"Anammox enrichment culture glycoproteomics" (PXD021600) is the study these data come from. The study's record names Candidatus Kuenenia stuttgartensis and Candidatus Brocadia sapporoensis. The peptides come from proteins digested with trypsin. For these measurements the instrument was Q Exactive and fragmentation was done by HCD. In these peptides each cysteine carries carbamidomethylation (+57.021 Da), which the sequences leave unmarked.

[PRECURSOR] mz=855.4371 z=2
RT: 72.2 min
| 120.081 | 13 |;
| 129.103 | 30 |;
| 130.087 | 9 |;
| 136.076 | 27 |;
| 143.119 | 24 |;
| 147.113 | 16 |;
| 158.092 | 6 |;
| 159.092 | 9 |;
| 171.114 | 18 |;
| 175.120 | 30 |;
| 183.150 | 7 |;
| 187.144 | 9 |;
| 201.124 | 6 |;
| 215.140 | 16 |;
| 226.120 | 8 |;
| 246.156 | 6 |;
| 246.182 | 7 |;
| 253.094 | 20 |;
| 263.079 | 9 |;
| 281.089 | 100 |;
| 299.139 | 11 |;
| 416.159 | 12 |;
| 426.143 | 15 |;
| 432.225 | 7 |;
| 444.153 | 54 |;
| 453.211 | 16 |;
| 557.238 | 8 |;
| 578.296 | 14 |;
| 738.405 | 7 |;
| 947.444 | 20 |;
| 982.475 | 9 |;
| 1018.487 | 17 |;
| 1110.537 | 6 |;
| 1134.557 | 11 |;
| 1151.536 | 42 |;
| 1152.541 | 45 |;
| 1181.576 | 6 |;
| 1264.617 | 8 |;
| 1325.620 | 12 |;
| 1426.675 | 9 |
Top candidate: GIITGSAQDEYSEIVK
Confidence: very high, 99%
Alternative assignments: -
PTMs: none | Formula: C74H120N18O28 | Monoisotopic mass: 1708.8519 Da | Share of listed intensity explained: 26% | Order taken from the database: G1-I2, G5-S6, D9-E10, Y11-I14
Fragment annotation:
- 129.103: y1-H2O
- 130.087: y1-NH3
- 136.076: imm. Y
- 143.119: a2
- 147.113: y1
- 171.114: b2
- 246.182: y2
- 738.405: y6
- 982.475: y8
- 1110.537: y9
- 1181.576: y10
- 1325.620: y12
- 1426.675: y13